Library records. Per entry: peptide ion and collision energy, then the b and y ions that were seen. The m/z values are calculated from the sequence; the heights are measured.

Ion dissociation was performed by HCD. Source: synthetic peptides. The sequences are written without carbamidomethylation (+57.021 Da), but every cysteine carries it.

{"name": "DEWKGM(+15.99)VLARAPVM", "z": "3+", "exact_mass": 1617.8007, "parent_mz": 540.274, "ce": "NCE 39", "mzs": [150.058, 245.077, 346.180, 431.156, 594.833, 601.803, 616.273, 637.322, 644.355, 757.439, 763.308, 856.507, 1060.564], "intensities": [100, 39, 4, 6, 8, 12, 11, 12, 28, 20, 9, 8, 6], "assignment": ["y1+", "b2+", "y3+", "b3+", "y11++", "b10++", "b5+", "b11++", "y6+", "y7+", "b6+", "y8+", "y10+"]}

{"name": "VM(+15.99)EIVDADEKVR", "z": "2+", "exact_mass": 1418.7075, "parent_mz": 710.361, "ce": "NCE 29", "mzs": [175.119, 247.111, 274.187, 359.198, 376.154, 402.282, 416.712, 466.246, 489.238, 522.788, 531.325, 587.309, 588.306, 646.352, 660.827, 703.333, 717.389, 832.416, 931.484, 1044.568, 1173.611], "intensities": [9, 45, 4, 1, 57, 8, 1, 2, 21, 5, 19, 11, 5, 11, 27, 2, 36, 70, 100, 38, 79], "assignment": ["y1+", "b2+", "y2+", "y6++", "b3+", "y3+", "y7++", "y8++", "b4+", "y9++", "y4+", "y10++", "b5+", "y5+", "y11++", "b6+", "y6+", "y7+", "y8+", "y9+", "y10+"]}

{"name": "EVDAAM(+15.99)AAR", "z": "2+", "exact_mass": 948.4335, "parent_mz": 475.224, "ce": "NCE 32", "mzs": [175.119, 229.118, 232.618, 246.156, 268.136, 317.193, 344.145, 464.229, 535.266, 606.303, 721.330, 820.398], "intensities": [27, 11, 3, 17, 10, 56, 4, 61, 74, 38, 100, 3], "assignment": ["y1+", "b2+", "y4++", "y2+", "y5++", "y3+", "b3+", "y4+", "y5+", "y6+", "y7+", "y8+"]}